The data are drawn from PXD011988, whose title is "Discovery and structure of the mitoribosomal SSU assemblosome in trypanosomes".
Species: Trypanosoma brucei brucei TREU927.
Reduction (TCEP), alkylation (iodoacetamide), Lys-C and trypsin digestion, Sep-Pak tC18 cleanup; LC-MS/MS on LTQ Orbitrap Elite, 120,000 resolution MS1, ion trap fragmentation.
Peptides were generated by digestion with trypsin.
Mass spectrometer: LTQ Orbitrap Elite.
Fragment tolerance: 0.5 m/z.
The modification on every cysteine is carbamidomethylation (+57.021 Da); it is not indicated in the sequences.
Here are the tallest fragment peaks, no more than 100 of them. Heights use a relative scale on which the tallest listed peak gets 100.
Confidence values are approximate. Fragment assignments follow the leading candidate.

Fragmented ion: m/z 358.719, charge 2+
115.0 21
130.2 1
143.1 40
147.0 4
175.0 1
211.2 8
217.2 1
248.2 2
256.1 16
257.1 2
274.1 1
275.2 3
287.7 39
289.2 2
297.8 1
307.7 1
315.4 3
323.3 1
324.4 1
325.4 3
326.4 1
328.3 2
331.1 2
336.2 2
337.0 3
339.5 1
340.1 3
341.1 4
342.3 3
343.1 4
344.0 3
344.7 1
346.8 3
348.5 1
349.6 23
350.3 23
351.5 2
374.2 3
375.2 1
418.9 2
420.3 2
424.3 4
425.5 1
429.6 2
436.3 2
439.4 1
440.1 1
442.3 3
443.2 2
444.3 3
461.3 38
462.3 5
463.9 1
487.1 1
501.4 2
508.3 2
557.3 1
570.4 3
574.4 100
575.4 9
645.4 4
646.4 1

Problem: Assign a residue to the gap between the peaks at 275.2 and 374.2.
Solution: Gap: 99.0 | Match: valine (V) | Residue mass: 99.1

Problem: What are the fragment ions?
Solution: 574.4 -> y5 | 143.1 -> b2 | 287.7 -> y5 2+ | 461.3 -> y4 | 349.6 -> precursor-H2O 2+ | 115.0 -> a2 | 256.1 -> b3 | 575.4 -> y5 isotope | 462.3 -> y4 isotope | 343.1 -> b4 | 645.4 -> y6 | 424.3 -> b5-H2O | 147.0 -> y1 | 374.2 -> y3 | 570.4 -> b6 | 442.3 -> b5 | 444.3 -> y4-NH3 | 275.2 -> y2 | 646.4 -> y6 isotope | 425.5 -> b5-H2O isotope

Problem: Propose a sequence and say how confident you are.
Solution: AAISVQK
Reliability: 0.99
Alternative assignments: none found

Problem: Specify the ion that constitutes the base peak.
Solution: m/z 574.4: y5, the last 5 residues (ISVQK), charge 1+.

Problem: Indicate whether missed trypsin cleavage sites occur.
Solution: Zero missed sites.

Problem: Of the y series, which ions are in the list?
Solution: y1, y2, y3, y4, y5 and y6.